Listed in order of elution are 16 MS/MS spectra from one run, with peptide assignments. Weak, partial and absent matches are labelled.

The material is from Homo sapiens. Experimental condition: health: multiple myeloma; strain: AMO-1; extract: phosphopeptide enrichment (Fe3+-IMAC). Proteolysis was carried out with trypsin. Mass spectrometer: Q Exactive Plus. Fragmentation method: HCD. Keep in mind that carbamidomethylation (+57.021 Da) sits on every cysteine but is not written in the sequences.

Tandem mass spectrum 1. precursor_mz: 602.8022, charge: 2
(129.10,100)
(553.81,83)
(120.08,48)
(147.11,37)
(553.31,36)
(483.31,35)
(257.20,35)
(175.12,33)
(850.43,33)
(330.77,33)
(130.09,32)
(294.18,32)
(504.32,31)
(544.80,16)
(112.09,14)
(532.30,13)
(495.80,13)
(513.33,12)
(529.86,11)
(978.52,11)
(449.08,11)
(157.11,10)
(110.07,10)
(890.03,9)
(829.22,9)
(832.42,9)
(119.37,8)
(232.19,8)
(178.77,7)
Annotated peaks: 120.08 = imm. F, 129.10 = y1-H2O, 130.09 = y1-NH3, 147.11 = y1, 257.20 = b2, 294.18 = y2, 553.81 = precursor-H3PO4++, 850.43 = y8-H3PO4, 978.52 = y9-H3PO4
Call: KKS(+79.97)SSEALFK
Confidence in the match: 0.40
Also possible: KKSS(+79.97)SEALFK (0.30); KKSSS(+79.97)EALFK (0.20)

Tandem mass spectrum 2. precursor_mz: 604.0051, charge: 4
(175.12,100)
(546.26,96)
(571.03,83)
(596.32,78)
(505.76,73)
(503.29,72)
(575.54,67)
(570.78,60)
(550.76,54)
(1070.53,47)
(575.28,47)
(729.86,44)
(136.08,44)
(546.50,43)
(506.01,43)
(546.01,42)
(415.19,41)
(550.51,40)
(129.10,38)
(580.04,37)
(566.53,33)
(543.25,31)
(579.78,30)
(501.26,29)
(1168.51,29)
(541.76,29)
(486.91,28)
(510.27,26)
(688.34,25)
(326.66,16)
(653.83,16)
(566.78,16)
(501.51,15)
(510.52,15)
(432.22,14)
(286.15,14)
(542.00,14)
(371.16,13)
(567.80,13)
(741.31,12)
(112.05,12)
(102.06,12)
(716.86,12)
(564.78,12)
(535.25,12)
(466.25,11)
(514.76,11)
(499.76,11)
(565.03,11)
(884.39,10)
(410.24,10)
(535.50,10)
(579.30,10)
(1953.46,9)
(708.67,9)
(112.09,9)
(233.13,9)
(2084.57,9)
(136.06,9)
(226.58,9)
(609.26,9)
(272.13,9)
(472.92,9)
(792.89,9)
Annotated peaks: 102.06 = imm. E, 112.09 = imm. R-NH3, 175.12 = y1, 272.13 = b4++, 286.15 = b2, 371.16 = b6-H3PO4++, 410.24 = y6++, 415.19 = b3, 503.29 = y8++, 543.25 = b4, 567.80 = y9++, 596.32 = y10++, 653.83 = y11++, 688.34 = y12-H3PO4++, 741.31 = b6-H3PO4
Call: REEQT(+79.97)DTS(+79.97)DGESVTHHIRR
Confidence in the match: 0.85
Also possible: REEQT(+79.97)DT(+79.97)SDGESVTHHIRR (0.05)
PTMs: phosphorylation on T5 and phosphorylation on S8
Order not shown by the fragments: R1-E2, T5-S8, S12-V13, T14-R18

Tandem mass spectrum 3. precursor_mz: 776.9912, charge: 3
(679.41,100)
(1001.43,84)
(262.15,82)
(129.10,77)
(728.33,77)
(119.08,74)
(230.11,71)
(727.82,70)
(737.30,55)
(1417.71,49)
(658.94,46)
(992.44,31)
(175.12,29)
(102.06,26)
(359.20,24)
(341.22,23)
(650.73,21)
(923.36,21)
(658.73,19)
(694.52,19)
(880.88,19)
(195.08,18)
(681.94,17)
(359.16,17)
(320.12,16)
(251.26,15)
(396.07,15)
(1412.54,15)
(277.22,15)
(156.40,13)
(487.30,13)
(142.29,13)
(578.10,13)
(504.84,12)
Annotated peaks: 102.06 = imm. E, 175.12 = y1, 230.11 = b2, 262.15 = y2, 359.16 = b3, 737.30 = y7, 923.36 = y9, 1001.43 = y19-H3PO4++
Call: TQEISRPNS(+79.97)PSEGEGESSDSR
Confidence in the match: 0.70
Also possible: TQEIS(+79.97)RPNSPSEGEGESSDSR (0.10); TQEISRPNSPS(+79.97)EGEGESSDSR (0.10)

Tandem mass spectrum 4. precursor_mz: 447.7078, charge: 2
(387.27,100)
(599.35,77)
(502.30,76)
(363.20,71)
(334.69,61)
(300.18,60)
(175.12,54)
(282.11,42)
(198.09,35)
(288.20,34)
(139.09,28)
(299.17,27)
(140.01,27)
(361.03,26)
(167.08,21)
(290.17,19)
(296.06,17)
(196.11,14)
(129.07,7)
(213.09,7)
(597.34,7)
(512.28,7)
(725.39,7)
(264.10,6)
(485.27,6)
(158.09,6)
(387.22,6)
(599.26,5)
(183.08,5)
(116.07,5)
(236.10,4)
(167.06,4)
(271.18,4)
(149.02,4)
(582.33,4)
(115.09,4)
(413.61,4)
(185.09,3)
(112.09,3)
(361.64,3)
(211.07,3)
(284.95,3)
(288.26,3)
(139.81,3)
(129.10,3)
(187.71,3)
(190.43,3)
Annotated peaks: 112.09 = imm. R-NH3, 129.07 = b2, 158.09 = y1-NH3, 175.12 = y1, 185.09 = internal-PD-CO, 198.09 = b3-H3PO4, 213.09 = internal-PD, 271.18 = y2-NH3, 288.20 = y2, 296.06 = b3, 300.18 = y5++, 334.69 = y6-H3PO4++, 363.20 = y7-H3PO4++, 387.27 = y3, 485.27 = y4-NH3, 502.30 = y4, 582.33 = y5-NH3, 599.35 = y5, 725.39 = y7-H3PO4
Call: AGS(+79.97)PDVLR
Confidence in the match: 0.99
PTMs: phosphorylation on S3
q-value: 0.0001
Order not shown by the fragments: A1-G2

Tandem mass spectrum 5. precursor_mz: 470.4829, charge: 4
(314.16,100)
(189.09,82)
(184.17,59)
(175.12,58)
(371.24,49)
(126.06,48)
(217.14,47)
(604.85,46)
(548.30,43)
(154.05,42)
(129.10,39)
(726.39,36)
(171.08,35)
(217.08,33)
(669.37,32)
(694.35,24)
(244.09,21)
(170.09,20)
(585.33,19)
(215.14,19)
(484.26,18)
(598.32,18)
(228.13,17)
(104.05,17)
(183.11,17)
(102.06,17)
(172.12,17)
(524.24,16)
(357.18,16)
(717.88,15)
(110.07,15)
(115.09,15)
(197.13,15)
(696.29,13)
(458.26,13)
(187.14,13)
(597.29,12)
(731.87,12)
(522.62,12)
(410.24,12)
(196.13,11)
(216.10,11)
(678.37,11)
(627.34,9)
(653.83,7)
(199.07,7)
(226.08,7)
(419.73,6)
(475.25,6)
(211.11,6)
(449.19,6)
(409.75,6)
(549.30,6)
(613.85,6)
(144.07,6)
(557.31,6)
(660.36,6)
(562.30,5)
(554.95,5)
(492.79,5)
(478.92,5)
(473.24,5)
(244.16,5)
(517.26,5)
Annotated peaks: 102.06 = imm. E, 175.12 = y1, 189.09 = a2, 199.07 = b2-H2O, 217.08 = b2, 357.18 = internal-ELN, 371.24 = y3, 419.73 = y7-H3PO4++, 484.26 = y8-H3PO4++, 517.26 = y12+++, 524.24 = y8-H2O++, 548.30 = y9-H3PO4++, 554.95 = y13+++, 597.29 = y9++, 604.85 = y10-H3PO4++, 653.83 = y10++, 669.37 = y11-H3PO4++, 694.35 = y5, 726.39 = y12-H3PO4++
Call: SELNEIKENQRS(+79.97)PVR
Confidence in the match: 0.99
PTMs: phosphorylation on S12
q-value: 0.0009
Order not shown by the fragments: S1-E2, N4-E5, K7-Q10, R11-S12, P13-V14

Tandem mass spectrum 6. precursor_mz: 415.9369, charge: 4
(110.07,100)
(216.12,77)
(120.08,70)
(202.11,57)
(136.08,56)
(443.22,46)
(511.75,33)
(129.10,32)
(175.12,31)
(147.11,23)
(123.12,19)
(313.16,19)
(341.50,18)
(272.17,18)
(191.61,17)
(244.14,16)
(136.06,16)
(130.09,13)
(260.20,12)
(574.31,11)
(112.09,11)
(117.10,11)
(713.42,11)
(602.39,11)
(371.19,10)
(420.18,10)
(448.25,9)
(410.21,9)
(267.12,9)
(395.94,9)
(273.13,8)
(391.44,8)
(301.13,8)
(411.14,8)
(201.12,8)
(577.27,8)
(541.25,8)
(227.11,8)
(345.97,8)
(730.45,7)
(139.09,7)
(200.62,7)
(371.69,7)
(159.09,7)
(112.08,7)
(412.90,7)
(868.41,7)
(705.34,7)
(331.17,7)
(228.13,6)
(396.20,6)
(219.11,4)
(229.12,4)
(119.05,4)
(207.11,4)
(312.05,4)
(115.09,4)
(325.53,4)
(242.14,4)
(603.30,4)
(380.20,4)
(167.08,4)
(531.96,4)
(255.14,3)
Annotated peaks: 110.07 = imm. H, 112.09 = imm. R-NH3, 136.08 = imm. Y, 175.12 = y1, 227.11 = b2-NH3, 244.14 = b2, 255.14 = y2-NH3, 272.17 = y2, 273.13 = internal-HY-CO, 301.13 = internal-HY, 313.16 = b3-H3PO4, 341.50 = y7+++, 391.44 = precursor-H3PO4++++, 410.21 = b4-H3PO4, 411.14 = b3, 443.22 = y6++, 511.75 = y7++, 541.25 = b5-H3PO4, 574.31 = y4-NH3, 577.27 = y8++, 705.34 = y5-NH3, 868.41 = y6-NH3
Call: SRS(+79.97)PMHYMYRPR
Confidence in the match: 0.99
PTMs: phosphorylation on S3
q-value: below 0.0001
Order not shown by the fragments: S1-R2, Y7-R10

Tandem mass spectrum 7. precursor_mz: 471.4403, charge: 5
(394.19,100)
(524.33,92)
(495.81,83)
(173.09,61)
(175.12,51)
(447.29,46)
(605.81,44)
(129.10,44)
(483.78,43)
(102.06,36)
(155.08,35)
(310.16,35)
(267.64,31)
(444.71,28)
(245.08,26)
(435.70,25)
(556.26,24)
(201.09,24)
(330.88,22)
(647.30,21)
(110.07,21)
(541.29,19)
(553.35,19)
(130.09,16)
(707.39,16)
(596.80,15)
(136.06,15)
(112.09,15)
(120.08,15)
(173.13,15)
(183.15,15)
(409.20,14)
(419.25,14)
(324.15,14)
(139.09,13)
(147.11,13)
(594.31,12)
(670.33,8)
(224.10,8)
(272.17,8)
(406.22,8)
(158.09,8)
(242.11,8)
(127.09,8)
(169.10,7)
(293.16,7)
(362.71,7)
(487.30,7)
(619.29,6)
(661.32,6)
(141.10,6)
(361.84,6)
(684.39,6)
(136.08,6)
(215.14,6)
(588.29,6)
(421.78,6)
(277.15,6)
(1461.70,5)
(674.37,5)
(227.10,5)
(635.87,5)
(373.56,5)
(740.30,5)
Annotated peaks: 110.07 = imm. H, 112.09 = imm. R-NH3, 158.09 = y1-NH3, 175.12 = y1, 224.10 = internal-PGS-H2O, 242.11 = internal-PGS, 324.15 = b5++, 330.88 = y9+++, 409.20 = b3, 435.70 = b8-H2O++, 444.71 = b8++, 447.29 = y8++, 487.30 = y9-NH3++, 495.81 = y9++, 524.33 = y10++, 553.35 = y5, 556.26 = b11-H3PO4++, 635.87 = y13-H3PO4++, 647.30 = b5, 684.39 = y14-H3PO4++
Call: HRDTHPGSPGS(+79.97)PGPALRPLPAR
Confidence in the match: 0.75
Also possible: HRDTHPGS(+79.97)PGSPGPALRPLPAR (0.15)

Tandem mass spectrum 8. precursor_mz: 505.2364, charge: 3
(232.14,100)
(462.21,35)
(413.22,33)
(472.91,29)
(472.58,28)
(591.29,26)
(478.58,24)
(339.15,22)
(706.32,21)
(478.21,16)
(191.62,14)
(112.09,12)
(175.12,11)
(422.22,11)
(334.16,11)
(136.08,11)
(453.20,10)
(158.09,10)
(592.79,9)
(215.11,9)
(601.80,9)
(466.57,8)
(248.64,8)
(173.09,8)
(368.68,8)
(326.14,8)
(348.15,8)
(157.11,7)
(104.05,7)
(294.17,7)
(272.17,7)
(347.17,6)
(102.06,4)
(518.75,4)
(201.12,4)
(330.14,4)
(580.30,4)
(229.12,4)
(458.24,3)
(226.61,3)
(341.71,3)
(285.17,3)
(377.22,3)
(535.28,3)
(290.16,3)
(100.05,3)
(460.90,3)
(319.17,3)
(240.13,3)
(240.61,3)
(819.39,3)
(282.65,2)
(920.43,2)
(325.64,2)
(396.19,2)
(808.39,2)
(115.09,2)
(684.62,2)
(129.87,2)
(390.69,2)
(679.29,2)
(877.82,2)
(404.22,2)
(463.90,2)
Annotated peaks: 104.05 = imm. M, 112.09 = imm. R-NH3, 157.11 = b2++, 158.09 = y1-NH3, 175.12 = y1, 191.62 = b3-H3PO4++, 201.12 = internal-LD-CO, 215.11 = y2-NH3, 229.12 = internal-LD, 232.14 = y2, 240.61 = b3++, 248.64 = b4-H3PO4++, 330.14 = y3-NH3, 339.15 = b5-H2O++, 347.17 = y3, 348.15 = b5++, 413.22 = b7-H3PO4++, 453.20 = b7-H2O++, 462.21 = b7++, 472.58 = precursor-H3PO4+++, 472.91 = precursor-H3PO4+++ iso1, 478.21 = y4, 518.75 = b8++, 535.28 = b9-H3PO4++, 591.29 = y5, 592.79 = b10-H3PO4++, 679.29 = y11++, 706.32 = y6, 808.39 = b6, 819.39 = y7
Call: RRS(+79.97)NTLDIMDGR
Confidence in the match: 0.98
PTMs: phosphorylation on S3
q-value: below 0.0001
Order not shown by the fragments: N4-T5

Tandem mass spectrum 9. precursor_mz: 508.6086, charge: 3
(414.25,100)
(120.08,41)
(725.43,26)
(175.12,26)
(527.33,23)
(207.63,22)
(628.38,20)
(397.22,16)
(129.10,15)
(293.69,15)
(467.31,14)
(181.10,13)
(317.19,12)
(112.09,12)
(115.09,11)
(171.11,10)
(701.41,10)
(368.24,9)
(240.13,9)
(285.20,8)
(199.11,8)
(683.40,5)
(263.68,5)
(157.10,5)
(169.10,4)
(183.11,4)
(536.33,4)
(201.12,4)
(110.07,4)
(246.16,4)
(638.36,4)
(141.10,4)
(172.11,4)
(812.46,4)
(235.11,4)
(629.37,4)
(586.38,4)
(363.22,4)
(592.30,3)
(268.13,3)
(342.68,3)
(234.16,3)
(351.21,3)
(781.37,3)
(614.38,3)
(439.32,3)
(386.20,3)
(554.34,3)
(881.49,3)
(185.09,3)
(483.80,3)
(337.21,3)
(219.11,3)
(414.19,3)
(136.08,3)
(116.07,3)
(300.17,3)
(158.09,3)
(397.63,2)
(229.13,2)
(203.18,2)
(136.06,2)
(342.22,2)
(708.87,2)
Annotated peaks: 112.09 = imm. R-NH3, 120.08 = imm. F, 141.10 = internal-PA-CO, 157.10 = internal-SP-CO, 158.09 = y1-NH3, 169.10 = internal-PA, 171.11 = internal-PT-CO, 175.12 = y1, 181.10 = internal-PT-H2O, 185.09 = internal-SP, 199.11 = internal-PT, 207.63 = y4++, 229.13 = y2-NH3, 234.16 = b4-H3PO4++, 235.11 = internal-FS, 240.13 = internal-PAA, 246.16 = y2, 285.20 = b2, 300.17 = y3-NH3, 317.19 = y3, 351.21 = b6-H3PO4++, 363.22 = y7++, 368.24 = b3-H3PO4, 397.22 = y4-NH3, 414.25 = y4, 467.31 = b4-H3PO4, 527.33 = y5, 614.38 = b5-H3PO4, 628.38 = y6, 701.41 = b6-H3PO4, 725.43 = y7, 781.37 = b6-H2O, 812.46 = y8
Call: RKT(+79.97)VFSPTLPAAR
Confidence in the match: 0.99
PTMs: phosphorylation on T3
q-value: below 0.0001
Order not shown by the fragments: R1-K2, T3-F5

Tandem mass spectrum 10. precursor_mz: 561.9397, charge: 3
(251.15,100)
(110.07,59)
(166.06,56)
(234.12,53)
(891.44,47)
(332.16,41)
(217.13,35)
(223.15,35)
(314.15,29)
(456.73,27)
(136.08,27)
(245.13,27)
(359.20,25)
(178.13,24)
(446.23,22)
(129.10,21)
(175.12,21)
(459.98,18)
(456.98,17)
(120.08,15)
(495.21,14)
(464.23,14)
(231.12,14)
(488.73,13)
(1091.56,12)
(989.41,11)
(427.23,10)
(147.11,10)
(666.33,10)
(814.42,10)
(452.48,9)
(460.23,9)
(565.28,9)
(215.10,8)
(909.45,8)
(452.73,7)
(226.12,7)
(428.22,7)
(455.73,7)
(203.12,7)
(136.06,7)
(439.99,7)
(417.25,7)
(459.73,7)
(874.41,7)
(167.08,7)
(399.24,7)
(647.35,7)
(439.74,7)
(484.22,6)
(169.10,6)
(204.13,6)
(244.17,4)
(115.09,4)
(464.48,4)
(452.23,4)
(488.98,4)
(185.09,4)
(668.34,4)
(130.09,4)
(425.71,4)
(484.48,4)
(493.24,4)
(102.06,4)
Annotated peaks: 110.07 = imm. H, 120.08 = imm. F, 167.08 = internal-PS-H2O, 175.12 = y1, 185.09 = internal-PS, 223.15 = a2, 226.12 = internal-PQ, 245.13 = y2-NH3, 251.15 = b2, 314.15 = internal-PFS-H2O, 332.16 = internal-PFS, 359.20 = y3, 428.22 = y4-H3PO4, 446.23 = y8-H3PO4++, 495.21 = y8++, 565.28 = y5-H3PO4, 666.33 = y6-H3PO4, 668.34 = y12-H3PO4++, 891.44 = y8-H3PO4, 989.41 = y8, 1091.56 = y10-H3PO4
Call: LHPFSLPQTHS(+79.97)PSR
Confidence in the match: 0.90
Also possible: LHPFSLPQT(+79.97)HSPSR (0.05)
PTMs: phosphorylation on S11
Order not shown by the fragments: L1-H2, P3-L6, P7-S11, P12-S13

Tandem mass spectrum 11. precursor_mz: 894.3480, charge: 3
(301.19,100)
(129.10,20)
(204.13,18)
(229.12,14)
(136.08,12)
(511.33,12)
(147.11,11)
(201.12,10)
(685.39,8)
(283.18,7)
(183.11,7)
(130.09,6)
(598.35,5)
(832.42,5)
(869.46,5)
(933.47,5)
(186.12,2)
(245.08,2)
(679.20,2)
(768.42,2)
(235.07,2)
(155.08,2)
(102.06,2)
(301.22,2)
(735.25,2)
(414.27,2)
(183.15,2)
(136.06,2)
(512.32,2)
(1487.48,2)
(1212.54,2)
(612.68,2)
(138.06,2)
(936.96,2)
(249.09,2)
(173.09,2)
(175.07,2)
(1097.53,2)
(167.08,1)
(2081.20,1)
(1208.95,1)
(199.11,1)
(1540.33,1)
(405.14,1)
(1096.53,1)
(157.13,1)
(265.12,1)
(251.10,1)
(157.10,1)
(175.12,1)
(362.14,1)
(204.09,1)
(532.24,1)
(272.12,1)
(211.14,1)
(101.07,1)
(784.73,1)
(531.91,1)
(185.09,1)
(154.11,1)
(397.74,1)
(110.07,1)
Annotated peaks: 102.06 = imm. E, 110.07 = imm. H, 129.10 = y1-H2O, 130.09 = y1-NH3, 136.08 = imm. Y, 147.11 = y1, 155.08 = internal-PG, 157.10 = internal-SP-CO, 167.08 = internal-SP-H2O, 175.07 = internal-SS, 183.15 = internal-PL-CO, 185.09 = internal-SP, 186.12 = y2-H2O, 201.12 = a2, 204.13 = y2, 211.14 = internal-PL, 229.12 = b2, 235.07 = internal-M(+15.99)S, 245.08 = internal-ED, 249.09 = internal-TM(+15.99), 265.12 = internal-YT, 272.12 = internal-SSP, 283.18 = y3-H2O, 301.19 = y3, 414.27 = y4, 511.33 = y5, 598.35 = y6, 685.39 = y7, 784.73 = b13-NH3++, 832.42 = y8, 933.47 = y9, 1096.53 = y10, 1097.53 = y10 iso1
Call: LDSSEM(+15.99)DHS(+79.97)ENEDYTM(+15.99)SSPLPGK
Confidence in the match: 0.35
Also possible: LDSS(+79.97)EM(+15.99)DHSENEDYTM(+15.99)SSPLPGK (0.35); LDS(+79.97)SEM(+15.99)DHSENEDYTM(+15.99)SSPLPGK (0.25)

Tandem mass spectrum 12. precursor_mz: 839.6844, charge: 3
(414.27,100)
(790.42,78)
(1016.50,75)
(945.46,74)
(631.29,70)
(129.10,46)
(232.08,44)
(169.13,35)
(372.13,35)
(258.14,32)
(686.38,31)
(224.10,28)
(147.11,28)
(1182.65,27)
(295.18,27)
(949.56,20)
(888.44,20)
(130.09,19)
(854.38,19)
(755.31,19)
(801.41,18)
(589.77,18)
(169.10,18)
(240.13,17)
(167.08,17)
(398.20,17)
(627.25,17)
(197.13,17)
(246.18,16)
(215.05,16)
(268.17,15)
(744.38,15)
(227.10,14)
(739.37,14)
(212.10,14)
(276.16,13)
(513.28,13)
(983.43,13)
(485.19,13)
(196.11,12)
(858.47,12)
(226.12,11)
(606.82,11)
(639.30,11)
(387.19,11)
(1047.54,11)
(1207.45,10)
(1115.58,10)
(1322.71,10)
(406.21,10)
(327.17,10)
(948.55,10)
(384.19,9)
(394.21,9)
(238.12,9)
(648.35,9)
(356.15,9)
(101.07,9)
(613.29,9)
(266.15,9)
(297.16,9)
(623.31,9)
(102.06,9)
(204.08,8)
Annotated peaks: 101.07 = imm. Q, 102.06 = imm. E, 129.10 = y1-H2O, 130.09 = y1-NH3, 147.11 = y1, 169.10 = internal-PA, 169.13 = internal-PV-CO, 197.13 = internal-PV, 204.08 = a2, 226.12 = internal-QP, 232.08 = b2, 246.18 = y2, 268.17 = internal-PVA, 297.16 = internal-QPA, 372.13 = b4-H3PO4, 384.19 = internal-PSAQ, 414.27 = y4, 606.82 = y13++, 627.25 = b7-H3PO4, 686.38 = y7, 755.31 = b8-H3PO4, 801.41 = y8, 854.38 = b9-H3PO4, 888.44 = y9, 945.46 = y10, 983.43 = b10-H3PO4, 1016.50 = y11, 1207.45 = b12-H3PO4
Call: ACAS(+79.97)PSAQVEGS(+79.97)PVAGSDGSQPAVK
Confidence in the match: 0.90
Also possible: ACASPS(+79.97)AQVEGS(+79.97)PVAGSDGSQPAVK (0.05)
PTMs: phosphorylation on S4 and phosphorylation on S12
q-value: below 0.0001
Order not shown by the fragments: A1-C2, A3-S12, P13-V14, G19-Q21, P22-A23

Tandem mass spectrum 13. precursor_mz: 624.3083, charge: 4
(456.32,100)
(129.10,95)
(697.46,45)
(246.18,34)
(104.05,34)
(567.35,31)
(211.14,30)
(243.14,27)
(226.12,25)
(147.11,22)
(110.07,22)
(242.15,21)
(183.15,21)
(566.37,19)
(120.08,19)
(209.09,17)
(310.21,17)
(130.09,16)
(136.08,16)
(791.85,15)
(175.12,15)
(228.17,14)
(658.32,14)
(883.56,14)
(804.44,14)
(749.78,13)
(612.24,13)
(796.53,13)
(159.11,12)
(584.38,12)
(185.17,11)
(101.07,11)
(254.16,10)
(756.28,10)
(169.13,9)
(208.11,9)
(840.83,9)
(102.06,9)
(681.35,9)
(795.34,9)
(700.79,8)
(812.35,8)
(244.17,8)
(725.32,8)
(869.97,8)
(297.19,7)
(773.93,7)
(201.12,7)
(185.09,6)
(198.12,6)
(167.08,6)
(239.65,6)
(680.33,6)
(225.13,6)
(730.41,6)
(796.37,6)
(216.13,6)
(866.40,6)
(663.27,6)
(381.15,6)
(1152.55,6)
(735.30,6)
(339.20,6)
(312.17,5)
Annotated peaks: 101.07 = imm. Q, 104.05 = imm. M, 110.07 = imm. H, 129.10 = y1-H2O, 130.09 = y1-NH3, 147.11 = y1, 183.15 = internal-PI-CO, 201.12 = internal-LS, 211.14 = internal-PI, 225.13 = b2-H2O, 226.12 = b2-NH3, 228.17 = y2-H2O, 242.15 = internal-IQ, 243.14 = b2, 246.18 = y2, 310.21 = internal-PIV, 312.17 = b3-H3PO4, 339.20 = internal-IQP, 381.15 = internal-HQD, 456.32 = y4, 567.35 = y5-NH3, 584.38 = y5, 658.32 = b7-H3PO4, 697.46 = y6, 700.79 = b14-H3PO4++, 749.78 = b14++, 756.28 = b7, 796.53 = y7, 804.44 = y15++, 840.83 = b16-H2O++, 869.97 = y16++, 883.56 = y8
Call: NKS(+79.97)TSSAMSGSHQDLSVIQPIVK
Confidence in the match: 0.45
Also possible: NKSTS(+79.97)SAMSGSHQDLSVIQPIVK (0.25); NKSTSS(+79.97)AMSGSHQDLSVIQPIVK (0.15); NKST(+79.97)SSAMSGSHQDLSVIQPIVK (0.10)

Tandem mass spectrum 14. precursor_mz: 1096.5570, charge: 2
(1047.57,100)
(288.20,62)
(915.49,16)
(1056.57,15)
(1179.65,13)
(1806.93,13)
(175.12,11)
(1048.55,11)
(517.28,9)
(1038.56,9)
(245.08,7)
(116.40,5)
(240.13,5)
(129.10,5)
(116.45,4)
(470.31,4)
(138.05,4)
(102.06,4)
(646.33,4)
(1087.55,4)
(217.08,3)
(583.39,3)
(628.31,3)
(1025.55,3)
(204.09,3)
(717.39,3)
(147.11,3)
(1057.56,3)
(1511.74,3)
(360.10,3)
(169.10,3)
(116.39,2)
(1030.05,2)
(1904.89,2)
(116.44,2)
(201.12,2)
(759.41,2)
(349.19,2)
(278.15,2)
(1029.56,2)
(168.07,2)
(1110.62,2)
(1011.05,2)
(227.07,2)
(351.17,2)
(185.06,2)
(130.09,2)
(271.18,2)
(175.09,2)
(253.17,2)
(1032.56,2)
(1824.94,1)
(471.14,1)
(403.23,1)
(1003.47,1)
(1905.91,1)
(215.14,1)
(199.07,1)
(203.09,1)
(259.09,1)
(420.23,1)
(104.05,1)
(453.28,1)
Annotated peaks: 175.12 = y1, 201.12 = b2, 271.18 = y2-NH3, 288.20 = y2, 403.23 = y3, 453.28 = b4-NH3, 470.31 = b4, 583.39 = b5, 717.39 = y7, 915.49 = y9, 1047.57 = precursor-H3PO4++, 1087.55 = precursor-H2O++, 1110.62 = b12, 1179.65 = b13-H3PO4, 1511.74 = y17-H3PO4, 1806.93 = b20-H3PO4
Call: TVIRLPSGSGAAS(+79.97)PTGSAVDIR
Confidence in the match: 0.90
PTMs: phosphorylation on S13
Order not shown by the fragments: T1-V2, I3-R4, P6-A12, P14-T15, G16-V19

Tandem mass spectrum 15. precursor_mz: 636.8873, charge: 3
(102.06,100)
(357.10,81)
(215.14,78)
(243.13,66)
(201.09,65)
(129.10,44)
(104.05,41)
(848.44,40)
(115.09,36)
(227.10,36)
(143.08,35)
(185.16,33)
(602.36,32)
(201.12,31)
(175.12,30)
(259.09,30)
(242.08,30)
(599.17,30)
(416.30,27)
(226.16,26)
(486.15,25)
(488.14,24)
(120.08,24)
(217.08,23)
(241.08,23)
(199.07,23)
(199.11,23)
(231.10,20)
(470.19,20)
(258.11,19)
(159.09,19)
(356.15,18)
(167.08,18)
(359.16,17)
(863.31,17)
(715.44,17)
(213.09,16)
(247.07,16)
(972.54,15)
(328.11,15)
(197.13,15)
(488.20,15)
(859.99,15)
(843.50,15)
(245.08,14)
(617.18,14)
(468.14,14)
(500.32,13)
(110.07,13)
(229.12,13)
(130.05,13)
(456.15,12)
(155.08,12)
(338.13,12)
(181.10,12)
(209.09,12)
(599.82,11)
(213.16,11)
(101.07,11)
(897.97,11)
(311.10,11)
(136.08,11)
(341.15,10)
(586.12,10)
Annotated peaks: 102.06 = imm. E, 104.05 = imm. M, 115.09 = a2, 143.08 = b2, 201.09 = y2-H2O, 258.11 = b3, 341.15 = b4-H2O, 359.16 = b4, 470.19 = b5-H2O, 488.20 = b5, 863.31 = b8
Call: AADTEEMDIEMDS(+79.97)GDEA
Confidence in the match: 0.90
PTMs: phosphorylation on S13
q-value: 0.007
Order not shown by the fragments: E6-D8, I9-A17

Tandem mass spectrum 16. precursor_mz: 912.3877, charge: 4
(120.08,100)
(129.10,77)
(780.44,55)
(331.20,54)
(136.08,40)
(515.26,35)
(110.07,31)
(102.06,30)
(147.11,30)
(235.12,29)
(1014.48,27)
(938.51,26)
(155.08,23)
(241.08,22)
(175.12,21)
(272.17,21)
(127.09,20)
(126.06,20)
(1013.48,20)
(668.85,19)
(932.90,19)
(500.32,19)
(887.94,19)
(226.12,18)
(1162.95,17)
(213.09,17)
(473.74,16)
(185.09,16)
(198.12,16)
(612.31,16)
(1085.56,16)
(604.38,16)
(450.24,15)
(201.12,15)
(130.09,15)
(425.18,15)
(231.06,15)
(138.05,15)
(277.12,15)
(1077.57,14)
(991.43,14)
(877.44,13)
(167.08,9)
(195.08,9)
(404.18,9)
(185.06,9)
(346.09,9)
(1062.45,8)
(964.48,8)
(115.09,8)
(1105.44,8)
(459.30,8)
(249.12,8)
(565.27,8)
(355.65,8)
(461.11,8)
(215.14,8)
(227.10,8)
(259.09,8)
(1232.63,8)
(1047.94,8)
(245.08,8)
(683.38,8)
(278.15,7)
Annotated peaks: 110.07 = imm. H, 120.08 = imm. F, 127.09 = internal-GP-CO, 129.10 = y1-H2O, 130.09 = y1-NH3, 136.08 = imm. Y, 147.11 = y1, 155.08 = internal-GP, 167.08 = internal-PS-H2O, 185.09 = internal-PS, 198.12 = b2-H3PO4, 231.06 = internal-DD, 235.12 = internal-PH, 331.20 = y3, 346.09 = internal-DDD, 355.65 = b6++, 404.18 = b7++, 450.24 = internal-PHSK, 459.30 = y4, 461.11 = internal-DDDD, 515.26 = b5-H3PO4, 612.31 = b6-H3PO4, 683.38 = y6, 780.44 = y7, 932.90 = y17++, 938.51 = y9, 964.48 = b10-H3PO4, 1047.94 = y19++, 1062.45 = b10, 1077.57 = b11-H3PO4, 1085.56 = y10, 1105.44 = y20++, 1162.95 = y21++, 1232.63 = y11
Call: KS(+79.97)PYGPPPTGLFDDDDGDDDDDFFSAPHSKPSK
Confidence in the match: 0.99
PTMs: phosphorylation on S2
Order not shown by the fragments: K1-P6, P8-G10, L11-F12, G17-D22, S25-A26, H28-S29, P31-S32